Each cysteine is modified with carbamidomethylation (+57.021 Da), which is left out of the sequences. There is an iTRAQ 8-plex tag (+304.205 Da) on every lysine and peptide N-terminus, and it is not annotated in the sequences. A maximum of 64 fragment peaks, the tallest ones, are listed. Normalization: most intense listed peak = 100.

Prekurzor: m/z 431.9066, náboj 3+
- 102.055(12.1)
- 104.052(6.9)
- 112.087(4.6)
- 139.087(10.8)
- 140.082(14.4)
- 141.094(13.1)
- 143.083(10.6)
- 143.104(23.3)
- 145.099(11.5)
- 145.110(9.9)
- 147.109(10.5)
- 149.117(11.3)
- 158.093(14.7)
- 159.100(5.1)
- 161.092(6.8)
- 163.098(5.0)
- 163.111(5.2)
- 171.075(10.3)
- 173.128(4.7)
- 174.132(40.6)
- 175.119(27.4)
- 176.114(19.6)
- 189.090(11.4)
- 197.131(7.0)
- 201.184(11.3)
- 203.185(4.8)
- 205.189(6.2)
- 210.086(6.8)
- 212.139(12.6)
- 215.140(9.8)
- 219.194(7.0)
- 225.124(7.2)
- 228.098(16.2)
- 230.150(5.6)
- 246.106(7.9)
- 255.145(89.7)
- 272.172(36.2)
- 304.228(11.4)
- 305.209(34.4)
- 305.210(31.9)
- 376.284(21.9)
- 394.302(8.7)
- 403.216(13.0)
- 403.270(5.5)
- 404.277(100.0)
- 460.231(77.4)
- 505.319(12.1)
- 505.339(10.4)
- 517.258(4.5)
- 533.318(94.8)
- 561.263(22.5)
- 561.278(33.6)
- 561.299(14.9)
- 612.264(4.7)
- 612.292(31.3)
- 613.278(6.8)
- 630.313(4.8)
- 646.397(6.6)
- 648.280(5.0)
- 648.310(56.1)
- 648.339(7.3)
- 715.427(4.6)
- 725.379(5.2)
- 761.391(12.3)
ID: VELSTGMPR
ID confidence: 99%
Modified residues: only the fixed ones
Calculated monoisotopic mass: 1292.7065 Da
Precursor error: -6.6 ppm
Bonds covered: 8 of 8
From protein: Serine and arginine rich splicing factor 7 (SRSF7, A0ABI7YRK8)
Position in protein: 79-87
Species: Felis catus
Interpreted peaks: imm(E) = 102.055 | imm(M) = 104.052 | imm(R-NH3) = 112.087 | y1-NH3 = 158.093 | y1 = 175.119 | STG-H2O internal = 228.098 | STG internal = 246.106 | y2-NH3 = 255.145 | y2 = 272.172 | intact tag = 305.210 | a1 = 376.284 | y3 = 403.216 | b1 = 404.277 | y4 = 460.231 | a2 = 505.319 | b2 = 533.318 | y5 = 561.278 | y6-H2O = 630.313 | b3 = 646.397 | y6 = 648.310 | b4-H2O = 715.427 | y7 = 761.391

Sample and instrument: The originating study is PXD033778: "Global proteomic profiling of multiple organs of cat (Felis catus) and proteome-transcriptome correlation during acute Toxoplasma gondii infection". The sample analysed here came from Felis catus. The sample: time: 7 days post-infection. The digestion used trypsin. Acquisition instrument: TripleTOF 5600.